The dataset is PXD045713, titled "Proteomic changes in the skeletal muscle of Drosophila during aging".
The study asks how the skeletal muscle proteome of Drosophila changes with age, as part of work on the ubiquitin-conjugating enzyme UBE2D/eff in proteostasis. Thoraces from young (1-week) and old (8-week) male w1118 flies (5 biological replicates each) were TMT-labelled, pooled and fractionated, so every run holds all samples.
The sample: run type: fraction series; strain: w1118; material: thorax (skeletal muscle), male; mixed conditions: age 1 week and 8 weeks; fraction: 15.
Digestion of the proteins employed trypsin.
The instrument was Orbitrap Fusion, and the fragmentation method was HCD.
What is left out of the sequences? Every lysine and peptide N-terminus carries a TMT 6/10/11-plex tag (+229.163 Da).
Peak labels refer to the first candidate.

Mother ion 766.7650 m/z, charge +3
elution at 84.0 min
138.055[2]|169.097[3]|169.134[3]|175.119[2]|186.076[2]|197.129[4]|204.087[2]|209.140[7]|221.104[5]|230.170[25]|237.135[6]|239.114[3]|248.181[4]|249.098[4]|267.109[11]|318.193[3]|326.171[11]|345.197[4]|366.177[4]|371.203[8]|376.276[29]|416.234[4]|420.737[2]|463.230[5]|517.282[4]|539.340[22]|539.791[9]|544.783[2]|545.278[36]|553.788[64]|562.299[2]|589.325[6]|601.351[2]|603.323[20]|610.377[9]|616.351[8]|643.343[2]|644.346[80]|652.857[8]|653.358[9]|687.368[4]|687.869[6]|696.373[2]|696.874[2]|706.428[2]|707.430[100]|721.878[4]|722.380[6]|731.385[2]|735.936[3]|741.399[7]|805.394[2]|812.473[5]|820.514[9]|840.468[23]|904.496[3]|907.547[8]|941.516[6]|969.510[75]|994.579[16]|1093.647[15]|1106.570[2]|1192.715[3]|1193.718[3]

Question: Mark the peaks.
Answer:
376.276,y1
539.340,y2
610.377,y3
707.430,y4
820.514,y5
907.547,y6
994.579,y7
1093.647,y8
1192.715,y9
345.197,b1
416.234,b2
545.278,b3
644.346,b4
741.399,b5
840.468,b6
969.510,b7
1106.570,b8
553.788,b8++
603.323,b9++
652.857,b10++
696.373,b11++
544.783,b8-H2O++
687.368,b11-H2O++
517.282,a3
616.351,a4
812.473,a6
941.516,a7
169.097,internal PA
169.134,internal VP-CO
197.129,internal VP
209.140,internal HV-CO
237.135,internal HV
239.114,internal EH-CO
249.098,internal EH-H2O
267.109,internal EH
326.171,internal EVP
366.177,internal VEH
463.230,internal PVEH
562.299,internal PVEHV
230.170,whole tag
653.358,b10++ 13C
687.869,b11-H2O++ 13C
696.874,b11++ 13C
1193.718,y9 13C

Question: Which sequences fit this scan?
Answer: DAEVPVEHVVSSLPAYK - 0.99

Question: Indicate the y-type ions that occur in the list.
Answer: y1, y2, y3, y4, y5, y6, y7, y8 and y9.

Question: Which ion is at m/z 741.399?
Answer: The annotation at m/z 741.399 is b5, which stands for the first 5 residues (DAEVP), charge 1+.

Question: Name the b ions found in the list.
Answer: b1, b2, b3, b4, b5, b6, b7, b8, b9, b10 and b11.

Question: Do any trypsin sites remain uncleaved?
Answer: Missed sites: 0.